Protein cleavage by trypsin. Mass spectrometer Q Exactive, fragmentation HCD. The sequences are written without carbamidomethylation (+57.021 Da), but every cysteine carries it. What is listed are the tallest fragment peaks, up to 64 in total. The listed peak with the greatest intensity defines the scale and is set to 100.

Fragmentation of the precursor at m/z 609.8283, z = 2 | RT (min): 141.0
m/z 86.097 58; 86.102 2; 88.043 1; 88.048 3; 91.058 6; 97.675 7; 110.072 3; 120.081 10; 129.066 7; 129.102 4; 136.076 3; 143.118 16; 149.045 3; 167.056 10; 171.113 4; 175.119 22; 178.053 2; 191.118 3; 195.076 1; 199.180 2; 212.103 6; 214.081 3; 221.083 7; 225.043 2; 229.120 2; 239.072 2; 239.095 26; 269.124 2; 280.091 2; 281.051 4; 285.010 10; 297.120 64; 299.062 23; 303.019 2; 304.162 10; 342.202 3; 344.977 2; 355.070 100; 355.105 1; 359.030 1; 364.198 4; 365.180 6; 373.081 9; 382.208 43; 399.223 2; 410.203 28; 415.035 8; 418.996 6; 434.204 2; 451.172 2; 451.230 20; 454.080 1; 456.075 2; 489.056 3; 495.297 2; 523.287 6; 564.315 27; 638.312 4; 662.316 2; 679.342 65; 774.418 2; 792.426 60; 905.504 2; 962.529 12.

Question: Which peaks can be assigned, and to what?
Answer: 86.097 -> imm. L/I, 120.081 -> imm. F, 143.118 -> int. GL-CO, 171.113 -> int. GL, 175.119 -> y1, 229.120 -> int. LD, 297.120 -> b3-NH3, 304.162 -> y2, 342.202 -> int. LLD, 399.223 -> int. GLLD, 410.203 -> b4-NH3, 434.204 -> y3-NH3, 451.230 -> y3, 523.287 -> b5-NH3, 564.315 -> y4, 638.312 -> b6-NH3, 662.316 -> y5-NH3, 679.342 -> y5, 774.418 -> y6-H2O, 792.426 -> y6, 905.504 -> y7, 962.529 -> y8

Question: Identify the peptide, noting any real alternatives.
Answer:
  QQGLLDLFER (prob. 99%)